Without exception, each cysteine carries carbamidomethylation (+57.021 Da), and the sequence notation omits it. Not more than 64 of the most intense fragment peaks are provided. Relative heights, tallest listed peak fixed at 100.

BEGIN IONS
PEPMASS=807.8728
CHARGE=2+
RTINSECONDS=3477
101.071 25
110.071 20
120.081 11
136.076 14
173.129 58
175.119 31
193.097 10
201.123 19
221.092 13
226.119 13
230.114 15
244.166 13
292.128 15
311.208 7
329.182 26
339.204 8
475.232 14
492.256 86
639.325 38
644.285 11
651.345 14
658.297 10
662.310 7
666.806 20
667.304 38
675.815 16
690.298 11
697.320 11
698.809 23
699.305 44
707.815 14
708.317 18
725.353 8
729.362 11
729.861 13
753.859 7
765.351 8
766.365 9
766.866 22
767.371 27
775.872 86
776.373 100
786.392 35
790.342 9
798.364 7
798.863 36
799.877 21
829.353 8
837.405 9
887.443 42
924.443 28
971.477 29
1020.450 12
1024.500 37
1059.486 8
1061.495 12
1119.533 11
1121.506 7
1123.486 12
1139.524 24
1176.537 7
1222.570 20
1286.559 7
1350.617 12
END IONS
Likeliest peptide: TVQM[Oxidation]DHTFFPGYR
How sure: high, 99%
Chemical formula: C73H103N19O21S; Monoisotopic mass: 1613.7297 Da; Cleavages seen: 9 of 12; Protein: Xanthine dehydrogenase/oxidase (XDH, P47989); Position in protein: 382-394; Species: Homo sapiens; Observed mass: 1613.731 Da; Residues the ladder does not order: T1-V2, P10-Y12
Peak labels: {"Q immonium": 101.071, "H immonium": 110.071, "F immonium": 120.081, "Y immonium": 136.076, "a2": 173.129, "y1": 175.119, "int GY-CO": 193.097, "b2": 201.123, "int GY": 221.092, "b3": 329.182, "y4-NH3": 475.232, "y4": 492.256, "y5": 639.325, "y11-CH4SO++": 675.815, "y11-H2O++": 698.809, "y11-NH3++": 699.305, "y11++": 707.815, "y11++ 13C": 708.317, "b7-CH4SO": 765.351, "p-CH4SO++": 775.872, "p-CH4SO++ 13C": 776.373, "y6": 786.392, "p-H2O++": 798.863, "b7": 829.353, "y7": 887.443, "y8": 1024.500, "b9-CH4SO": 1059.486, "y9-H2O": 1121.506, "b9": 1123.486, "y9": 1139.524, "y10-CH4SO": 1222.570, "y10": 1286.559, "y11-CH4SO": 1350.617}

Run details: This sample is of Homo sapiens origin. Sample details: method: Q Exactive, LC-MS/MS. Cleavage enzyme: trypsin. Tandem mass spectra were obtained by HCD.